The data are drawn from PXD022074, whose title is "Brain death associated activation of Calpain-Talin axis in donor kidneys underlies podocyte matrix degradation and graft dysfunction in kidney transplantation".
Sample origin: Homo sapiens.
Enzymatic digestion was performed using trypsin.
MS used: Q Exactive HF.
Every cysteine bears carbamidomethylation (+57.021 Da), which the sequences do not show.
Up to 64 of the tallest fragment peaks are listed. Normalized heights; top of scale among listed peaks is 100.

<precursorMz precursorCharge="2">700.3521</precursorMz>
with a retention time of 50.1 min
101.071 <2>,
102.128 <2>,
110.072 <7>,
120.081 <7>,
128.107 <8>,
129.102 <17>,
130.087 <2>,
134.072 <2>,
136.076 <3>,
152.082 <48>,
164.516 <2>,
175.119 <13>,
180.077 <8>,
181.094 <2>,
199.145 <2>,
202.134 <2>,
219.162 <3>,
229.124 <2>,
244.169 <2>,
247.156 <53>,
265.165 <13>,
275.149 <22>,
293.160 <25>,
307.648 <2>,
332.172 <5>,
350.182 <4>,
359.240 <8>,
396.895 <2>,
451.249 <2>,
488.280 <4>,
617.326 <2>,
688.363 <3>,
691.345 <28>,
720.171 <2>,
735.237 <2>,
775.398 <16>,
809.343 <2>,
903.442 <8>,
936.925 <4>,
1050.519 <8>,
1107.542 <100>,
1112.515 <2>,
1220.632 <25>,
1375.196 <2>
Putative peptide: [Acetyl]-HLGFQSAEEALR (85%)
Formula: C61H94N18O20
Calculated mass: 1398.6892 Da
Share of listed intensity explained: 75%
Cleavages seen: 11 of 11
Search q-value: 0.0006
Source protein: Ketohexokinase (KHK, P50053)
Measured neutral mass: 1398.690 Da
Order not shown by the fragments: none
Fragment matches: y10+ (1107.54) | a1+ (152.08) | prec-H2O++ (691.35) | b2+ (293.16) | y11+ (1220.63) | b2-H2O+ (275.15) | y7+ (775.40) | y1+ (175.12) | a2+ (265.17) | y9+ (1050.52) | b1+ (180.08) | y3+ (359.24) | y8+ (903.44) | H immonium (110.07) | F immonium (120.08) | b3-H2O+ (332.17) | y4+ (488.28) | b3+ (350.18) | y6+ (688.36) | y5+ (617.33) | b10+ (1112.52) | Q immonium (101.07)